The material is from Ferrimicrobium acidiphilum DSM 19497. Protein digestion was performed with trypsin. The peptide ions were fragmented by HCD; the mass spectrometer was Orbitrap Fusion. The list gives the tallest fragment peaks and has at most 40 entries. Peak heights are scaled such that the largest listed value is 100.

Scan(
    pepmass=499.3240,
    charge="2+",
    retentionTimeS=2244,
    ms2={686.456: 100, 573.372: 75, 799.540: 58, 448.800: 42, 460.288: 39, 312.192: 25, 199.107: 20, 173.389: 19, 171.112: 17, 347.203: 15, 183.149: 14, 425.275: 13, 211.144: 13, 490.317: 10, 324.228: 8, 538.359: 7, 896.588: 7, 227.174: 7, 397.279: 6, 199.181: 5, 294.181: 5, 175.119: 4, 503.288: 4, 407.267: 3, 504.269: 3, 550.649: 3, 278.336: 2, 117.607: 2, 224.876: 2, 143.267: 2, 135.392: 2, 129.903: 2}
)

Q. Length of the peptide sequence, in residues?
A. It contains 9 residues.

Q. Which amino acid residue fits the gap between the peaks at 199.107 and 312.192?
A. The peaks are 113.085 apart, matching leucine or isoleucine (L/I) with residue mass 113.084.

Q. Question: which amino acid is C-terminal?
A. R (arginine).

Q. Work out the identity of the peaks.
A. 175.119: y1 +R; 347.203: y3 +TA; 460.288: y4 +L; 573.372: y5 +L; 686.456: y6 +L; 799.540: y7 +I; 896.588: y8 +P; 448.800: y8(2+); 199.107: b2 +TP; 312.192: b3 +I; 425.275: b4 +L; 538.359: b5 +L; 294.181: b3-H2O; 407.267: b4-H2O; 171.112: a2; 397.279: a4; 490.317: prec-H2O(2+); 183.149: int(PI-CO); 199.181: int(IL-CO); 211.144: int(PI); 227.174: int(IL); 324.228: int(PIL)

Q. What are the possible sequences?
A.
* TPILLLTAR (99%)